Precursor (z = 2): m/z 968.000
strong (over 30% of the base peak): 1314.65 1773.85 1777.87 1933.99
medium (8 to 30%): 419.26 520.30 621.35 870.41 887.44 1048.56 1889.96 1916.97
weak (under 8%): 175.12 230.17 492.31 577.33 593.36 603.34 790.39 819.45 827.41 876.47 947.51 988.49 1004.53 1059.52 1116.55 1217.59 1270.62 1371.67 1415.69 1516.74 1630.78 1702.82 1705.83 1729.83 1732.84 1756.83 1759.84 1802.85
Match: [+304.2071]-NTTPTGATPPAGMASTR
Posterior probability: 99%
Modified residues: a TMTpro tag on the N-terminus
Calculated monoisotopic mass: 1933.9852 Da
Share of listed intensity explained: 41%
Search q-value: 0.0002
Protein match: Microtubule-associated protein 4 (Map4, Q5M7W5)
Location: 846-862
Taxon: Rattus norvegicus
Precursor neutral mass: 1933.985 Da
Residues the ladder does not order: P10-T16
Peak annotations: 175.12 is y1, 419.26 is b1, 492.31 is a2, 520.30 is b2, 593.36 is a3, 603.34 is b3-H2O, 621.35 is b3, 790.39 is y8, 819.45 is b5, 870.41 is y9-NH3, 876.47 is b6, 887.44 is y9, 947.51 is b7, 988.49 is y10, 1048.56 is b8, 1059.52 is y11, 1116.55 is y12, 1217.59 is y13, 1314.65 is y14, 1415.69 is y15, 1516.74 is y16

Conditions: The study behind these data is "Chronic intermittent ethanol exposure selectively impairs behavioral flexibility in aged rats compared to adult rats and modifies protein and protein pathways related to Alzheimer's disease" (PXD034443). Derived from Rattus norvegicus. The sample: material: hippocampus; time: aged (70 weeks old at start); tmt mix: ethanol gavage and water gavage rats; fraction: 21. enzyme=trypsin. Spectra from Q Exactive HF.